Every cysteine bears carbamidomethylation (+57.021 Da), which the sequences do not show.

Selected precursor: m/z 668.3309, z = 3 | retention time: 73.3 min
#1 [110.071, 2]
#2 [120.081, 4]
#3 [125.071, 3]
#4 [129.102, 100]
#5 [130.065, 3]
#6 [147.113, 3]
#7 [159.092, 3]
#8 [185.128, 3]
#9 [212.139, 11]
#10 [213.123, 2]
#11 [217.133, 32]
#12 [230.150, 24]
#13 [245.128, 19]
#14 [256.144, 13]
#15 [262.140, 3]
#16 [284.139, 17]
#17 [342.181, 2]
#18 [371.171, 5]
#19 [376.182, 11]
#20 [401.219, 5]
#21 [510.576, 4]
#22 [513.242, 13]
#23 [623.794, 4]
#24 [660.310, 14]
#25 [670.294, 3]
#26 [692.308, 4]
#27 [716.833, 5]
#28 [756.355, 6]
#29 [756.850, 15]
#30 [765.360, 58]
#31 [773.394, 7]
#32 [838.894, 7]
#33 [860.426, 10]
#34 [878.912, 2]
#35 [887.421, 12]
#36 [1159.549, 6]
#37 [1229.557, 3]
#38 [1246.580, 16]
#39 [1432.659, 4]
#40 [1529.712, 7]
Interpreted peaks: 110.071 imm(H) | 120.081 imm(F) | 129.102 y1-H2O | 147.113 y1 | 159.092 imm(W) | 212.139 b2-H2O | 213.123 b2-NH3 | 217.133 int(PF-CO) | 230.150 b2 | 245.128 int(PF) | 256.144 int(PW-CO) | 262.140 y2 | 284.139 int(PW) | 342.181 int(PFP) | 371.171 int(PWS) | 376.182 y3 | 513.242 y4 | 623.794 y11++ | 660.310 y5 | 670.294 int(PWSGNQ) | 716.833 y12++ | 756.850 y13-NH3++ | 765.360 y13++ | 773.394 y6 | 838.894 y14++ | 860.426 y7 | 878.912 y15-NH3++ | 887.421 y15++ | 1159.549 y10 | 1229.557 y11-NH3 | 1246.580 y11 | 1432.659 y12 | 1529.712 y13
What it could be:
* TKPFPWSGNQSLFHNDK: 99%
Modifications: none
Molecular formula: C92H131N25O26
Mass error: +0.6 ppm
Share of listed intensity explained: 94%
Backbone bonds with an ion: 13 of 16
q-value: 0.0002
Protein: Cytochrome c oxidase, subunit VIa/COX13 (A0A0F7SHP4)
Residues: 127-143
Residues the ladder does not order: T1-K2, G8-Q10

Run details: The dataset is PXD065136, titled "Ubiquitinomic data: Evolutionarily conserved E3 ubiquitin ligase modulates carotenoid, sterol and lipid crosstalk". Sample species: Phaffia rhodozyma. For digestion, trypsin was used. The fragmentation method was HCD, and the measurements were made on Q Exactive HF-X.